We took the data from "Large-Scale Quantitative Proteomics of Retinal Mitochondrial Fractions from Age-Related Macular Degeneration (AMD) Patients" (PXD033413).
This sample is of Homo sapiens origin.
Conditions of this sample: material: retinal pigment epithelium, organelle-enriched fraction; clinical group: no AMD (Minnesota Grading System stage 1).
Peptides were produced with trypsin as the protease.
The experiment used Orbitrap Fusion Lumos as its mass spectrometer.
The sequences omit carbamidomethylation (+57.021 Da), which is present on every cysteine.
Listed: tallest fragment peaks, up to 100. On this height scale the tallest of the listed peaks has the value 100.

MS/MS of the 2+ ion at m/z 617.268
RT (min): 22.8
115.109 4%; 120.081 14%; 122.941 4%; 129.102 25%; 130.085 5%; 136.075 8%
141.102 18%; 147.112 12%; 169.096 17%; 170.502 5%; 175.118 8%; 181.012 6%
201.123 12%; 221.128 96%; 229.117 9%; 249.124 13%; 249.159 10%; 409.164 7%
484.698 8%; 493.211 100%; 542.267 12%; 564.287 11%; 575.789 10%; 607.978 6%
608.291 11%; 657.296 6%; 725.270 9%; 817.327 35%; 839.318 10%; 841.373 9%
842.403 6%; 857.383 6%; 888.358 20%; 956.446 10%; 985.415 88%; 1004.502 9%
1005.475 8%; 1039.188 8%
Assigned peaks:
147.112 y1 +K
542.267 y5
657.296 y6 +D
817.327 y7 +C
409.164 y7++
888.358 y8 +A
985.415 y9 +P
493.211 y9++
249.124 b2 +TF
129.102 y1-H2O
130.085 y1-NH3
484.698 y9-NH3++
221.128 a2
141.102 PA-CO internal
169.096 PA internal
120.081 imm F
Candidates: {"TFPACDGSHNK": "99%"}
Modifications: only the fixed ones | Calculated monoisotopic mass: 1232.5244 Da | Backbone bonds with an ion: 6 of 10 | Organism: Homo sapiens